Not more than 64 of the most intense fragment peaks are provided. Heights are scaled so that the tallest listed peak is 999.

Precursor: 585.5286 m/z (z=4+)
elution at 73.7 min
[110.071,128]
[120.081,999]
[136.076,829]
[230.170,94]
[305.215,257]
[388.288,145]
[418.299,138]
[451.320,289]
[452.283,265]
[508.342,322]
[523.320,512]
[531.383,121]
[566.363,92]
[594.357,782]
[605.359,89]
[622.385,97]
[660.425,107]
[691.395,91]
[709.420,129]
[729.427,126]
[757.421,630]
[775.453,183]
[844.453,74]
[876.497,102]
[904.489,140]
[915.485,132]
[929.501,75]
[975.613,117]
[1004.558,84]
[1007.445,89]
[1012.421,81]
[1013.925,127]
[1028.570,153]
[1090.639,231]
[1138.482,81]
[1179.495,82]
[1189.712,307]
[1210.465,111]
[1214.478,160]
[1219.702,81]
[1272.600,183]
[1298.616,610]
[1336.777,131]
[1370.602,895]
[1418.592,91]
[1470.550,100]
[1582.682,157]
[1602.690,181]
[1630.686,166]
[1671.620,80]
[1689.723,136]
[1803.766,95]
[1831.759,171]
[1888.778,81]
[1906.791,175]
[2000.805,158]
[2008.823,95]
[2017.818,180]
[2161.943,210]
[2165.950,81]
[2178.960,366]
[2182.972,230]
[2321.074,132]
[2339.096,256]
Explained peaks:
- y_1, 451.320
- y_2, 508.342
- y_3, 622.385
- y_4, 709.420
- y_8, 1179.495
- y_11, 1582.682
- b_1, 452.283
- b_2, 523.320
- b_3, 594.357
- b_4, 757.421
- b_5, 904.489
- b_9, 1370.602
- b_11, 1630.686
- b_13, 1831.759
- b_14, 1888.778
- y_3-NH3, 605.359
- y_10-NH3, 1418.592
- a_3, 566.363
- a_4, 729.427
- a_5, 876.497
- a_11, 1602.690
- a_13, 1803.766
- precursor, 2339.096
- immonium F, 120.081
- immonium Y, 136.076
- tag ion, 305.215
First choice: (tmtpro)-FAAYFQQGDMESNGK(tmtpro), carrying a calcium ion in place of two protons (+37.947 Da) at an undetermined site
Probability: 90%
Species: Rattus norvegicus | Observed mass: 2338.085 Da

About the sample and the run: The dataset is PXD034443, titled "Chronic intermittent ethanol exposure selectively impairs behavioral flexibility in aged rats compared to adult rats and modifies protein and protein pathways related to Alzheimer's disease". Source species: Rattus norvegicus. Protease used: trypsin. The instrument in this experiment was Q Exactive HF.